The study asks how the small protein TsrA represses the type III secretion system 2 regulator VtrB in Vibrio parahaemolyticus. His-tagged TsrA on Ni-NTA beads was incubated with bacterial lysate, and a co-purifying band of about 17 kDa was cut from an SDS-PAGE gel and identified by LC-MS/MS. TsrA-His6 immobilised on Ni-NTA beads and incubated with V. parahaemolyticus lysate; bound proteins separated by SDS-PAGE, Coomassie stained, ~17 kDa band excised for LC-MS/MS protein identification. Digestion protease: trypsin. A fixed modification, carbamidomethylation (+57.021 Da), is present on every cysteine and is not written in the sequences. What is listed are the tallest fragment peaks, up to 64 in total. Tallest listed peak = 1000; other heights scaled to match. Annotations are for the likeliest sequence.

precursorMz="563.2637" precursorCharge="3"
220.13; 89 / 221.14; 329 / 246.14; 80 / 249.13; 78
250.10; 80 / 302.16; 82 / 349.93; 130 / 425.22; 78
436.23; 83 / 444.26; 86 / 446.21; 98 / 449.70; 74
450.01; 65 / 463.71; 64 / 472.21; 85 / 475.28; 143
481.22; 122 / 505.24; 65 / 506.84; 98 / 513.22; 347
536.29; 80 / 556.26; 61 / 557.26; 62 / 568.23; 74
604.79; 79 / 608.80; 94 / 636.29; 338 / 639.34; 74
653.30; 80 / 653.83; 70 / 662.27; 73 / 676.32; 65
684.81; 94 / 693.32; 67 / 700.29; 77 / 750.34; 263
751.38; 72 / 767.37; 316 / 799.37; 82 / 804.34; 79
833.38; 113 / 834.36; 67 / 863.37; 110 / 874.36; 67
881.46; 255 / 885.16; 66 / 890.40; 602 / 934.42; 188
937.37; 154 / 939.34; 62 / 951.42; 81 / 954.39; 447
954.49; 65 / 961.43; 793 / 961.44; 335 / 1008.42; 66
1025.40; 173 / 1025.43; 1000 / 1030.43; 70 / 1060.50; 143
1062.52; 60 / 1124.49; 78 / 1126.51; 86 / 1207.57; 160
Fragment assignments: {"y3": 425.22, "y9-CH4SO^2": 481.22, "y9^2": 513.22, "y4": 556.26, "prec-H2O^3": 557.26, "y11^2": 636.29, "y12^2": 684.81, "y5": 693.32, "y6": 750.34, "y8-CH4SO": 890.40, "y8-NH3": 937.37, "y8": 954.39, "y9-CH4SO": 961.43, "y9": 1025.43, "y10-CH4SO": 1060.50, "y10": 1124.49, "y11-CH4SO": 1207.57}
Sequences that fit:
#1 TFAPFVAGM(+15.99)GHMSYR (confidence 99%)
Elemental formula: C76H110N20O20S2 | Calculated monoisotopic mass: 1686.7647 Da | Precursor mass error: +2.7 ppm | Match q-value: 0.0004 | Observed mass: 1686.769 Da